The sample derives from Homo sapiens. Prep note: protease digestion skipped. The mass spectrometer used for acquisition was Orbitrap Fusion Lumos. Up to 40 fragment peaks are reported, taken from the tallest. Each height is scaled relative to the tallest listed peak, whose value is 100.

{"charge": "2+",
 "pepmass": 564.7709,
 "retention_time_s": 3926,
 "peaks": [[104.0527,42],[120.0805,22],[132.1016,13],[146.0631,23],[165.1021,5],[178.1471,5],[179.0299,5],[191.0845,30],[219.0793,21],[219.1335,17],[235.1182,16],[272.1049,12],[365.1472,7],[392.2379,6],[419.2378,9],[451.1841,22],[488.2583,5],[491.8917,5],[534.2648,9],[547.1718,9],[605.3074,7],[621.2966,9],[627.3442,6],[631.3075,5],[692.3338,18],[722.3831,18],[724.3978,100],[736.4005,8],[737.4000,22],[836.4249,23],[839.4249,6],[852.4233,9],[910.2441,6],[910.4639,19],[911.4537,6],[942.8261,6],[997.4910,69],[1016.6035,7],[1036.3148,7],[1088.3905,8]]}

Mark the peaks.
104.05 immonium M, 132.10 y1, 191.08 a2, 219.08 b2, 219.13 y2, 235.12 int PH, 272.10 b3-H2O, 419.24 int PHLA, 627.34 y6, 724.40 y7, 839.42 y8, 910.46 y9, 997.49 y10

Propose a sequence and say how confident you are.
MSADPHLASSL
Confidence: firm, 99%